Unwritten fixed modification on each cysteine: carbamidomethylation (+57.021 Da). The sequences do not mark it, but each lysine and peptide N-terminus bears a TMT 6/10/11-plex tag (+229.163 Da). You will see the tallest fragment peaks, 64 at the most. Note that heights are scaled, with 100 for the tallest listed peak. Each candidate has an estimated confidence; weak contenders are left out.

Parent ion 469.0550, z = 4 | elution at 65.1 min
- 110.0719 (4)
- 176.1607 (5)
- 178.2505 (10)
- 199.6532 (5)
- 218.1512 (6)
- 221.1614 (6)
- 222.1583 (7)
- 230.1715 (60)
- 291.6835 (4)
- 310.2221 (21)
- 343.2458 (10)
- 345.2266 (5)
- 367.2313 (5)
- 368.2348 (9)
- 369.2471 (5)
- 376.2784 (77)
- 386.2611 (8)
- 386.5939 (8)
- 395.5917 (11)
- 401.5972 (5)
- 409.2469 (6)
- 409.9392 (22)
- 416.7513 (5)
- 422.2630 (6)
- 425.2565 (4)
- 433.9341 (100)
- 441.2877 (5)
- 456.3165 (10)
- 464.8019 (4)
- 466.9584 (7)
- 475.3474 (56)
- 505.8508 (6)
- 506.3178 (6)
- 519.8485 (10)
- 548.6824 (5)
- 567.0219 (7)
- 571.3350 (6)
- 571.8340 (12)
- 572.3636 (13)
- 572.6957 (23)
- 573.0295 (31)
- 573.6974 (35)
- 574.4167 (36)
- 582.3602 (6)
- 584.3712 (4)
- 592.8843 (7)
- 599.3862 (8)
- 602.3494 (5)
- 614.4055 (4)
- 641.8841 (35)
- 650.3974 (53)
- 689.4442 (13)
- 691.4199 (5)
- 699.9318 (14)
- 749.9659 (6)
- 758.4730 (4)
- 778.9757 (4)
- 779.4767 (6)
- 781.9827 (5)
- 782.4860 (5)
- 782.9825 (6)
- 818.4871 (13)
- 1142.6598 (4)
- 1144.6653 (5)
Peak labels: 376.2784 (y1) | 475.3474 (y2) | 574.4167 (y3) | 689.4442 (y4) | 345.2266 (y4^2) | 818.4871 (y5) | 599.3862 (b3) | 592.8843 (b6^2) | 395.5917 (b6^3) | 650.3974 (b7^2) | 433.9341 (b7^3) | 699.9318 (b8^2) | 466.9584 (b8^3) | 582.3602 (b3-NH3) | 291.6835 (b3-NH3^2) | 519.8485 (b5-NH3^2) | 584.3712 (b6-NH3^2) | 641.8841 (b7-NH3^2) | 691.4199 (b8-NH3^2) | 464.8019 (precursor-NH3^4) | 230.1715 (whole tag)
Top hit: RVNKVEDVVK (very high)
PTMs: only the fixed ones | Chemical formula: C75[13C]12H152N19[15N]3O22 | Error: +7.7 ppm | Matched intensity: 59% | Bonds covered: 6 of 9 | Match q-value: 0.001 | From protein: 4-hydroxy-3-methylbut-2-enyl diphosphate reductase (ispH, B8G2Q3) | Residues: 592-601 | Species: Desulfitobacterium hafniense | Measured neutral mass: 1872.191 Da

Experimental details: Sample species: Desulfitobacterium hafniense DCB-2. Recorded for this sample: strain: DCB-2; material: cells; extract: OFF-Gel peptide fraction; fraction: 11. Digestion was done with trypsin. Tandem mass spectra were obtained on Orbitrap Fusion Lumos by means of HCD fragmentation.